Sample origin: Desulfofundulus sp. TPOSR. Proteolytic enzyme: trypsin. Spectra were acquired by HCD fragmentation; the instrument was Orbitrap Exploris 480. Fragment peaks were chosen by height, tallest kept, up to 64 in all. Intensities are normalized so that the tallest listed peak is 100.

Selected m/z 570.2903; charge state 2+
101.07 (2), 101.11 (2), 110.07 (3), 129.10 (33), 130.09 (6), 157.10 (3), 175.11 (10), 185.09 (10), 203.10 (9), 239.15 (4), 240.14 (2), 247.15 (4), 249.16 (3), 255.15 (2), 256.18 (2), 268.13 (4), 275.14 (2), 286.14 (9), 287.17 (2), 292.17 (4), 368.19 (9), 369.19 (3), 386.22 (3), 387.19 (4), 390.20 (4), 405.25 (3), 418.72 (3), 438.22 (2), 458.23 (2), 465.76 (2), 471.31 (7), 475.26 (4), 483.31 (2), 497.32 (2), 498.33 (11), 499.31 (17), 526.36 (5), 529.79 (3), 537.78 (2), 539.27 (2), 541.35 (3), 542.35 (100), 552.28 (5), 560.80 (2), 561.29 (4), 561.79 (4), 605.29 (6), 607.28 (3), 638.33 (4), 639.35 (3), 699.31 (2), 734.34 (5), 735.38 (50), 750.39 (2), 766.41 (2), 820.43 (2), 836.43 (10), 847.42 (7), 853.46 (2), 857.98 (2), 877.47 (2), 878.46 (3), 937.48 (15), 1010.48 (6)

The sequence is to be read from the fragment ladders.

Given a precursor m/z of 570.2903 and a charge of 2+, the neutral mass equals 1138.566 Da.

For the y series, read from the C-terminus and start from water plus a proton (19.018):
y ion 475.26: +456.24 = a gap of unknown composition
y ion 638.33: +163.07 = Y
y ion 735.38: +97.05 = P
y ion 836.43: +101.05 = T
y ion 937.48: +101.05 = T
Final y -> MH+: 202.09 = a gap that could be A + M, or C + V, or T + T

Partial sequence: {202.09}TTPY{456.24}.

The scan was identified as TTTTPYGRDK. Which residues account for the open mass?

202.09 Da is TT, whose residues add up to 202.095.
456.24 Da is GRDK, whose residues add up to 456.244.
Its calculated mass is 1138.562 Da, and the precursor gives 1138.566.

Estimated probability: 0.99
Identified fragments:
ion	m/z
y4	475.26
y5 +Y	638.33
y6 +P	735.38
y6 2+	368.19
y7 +T	836.43
y7 2+	418.72
y8 +T	937.48
b2 +TT	203.10
y1-H2O	129.10
y1-NH3	130.09
b2-H2O	185.09
b3-H2O	286.14
b4-H2O	387.19
a2	175.11
imm(K)	101.11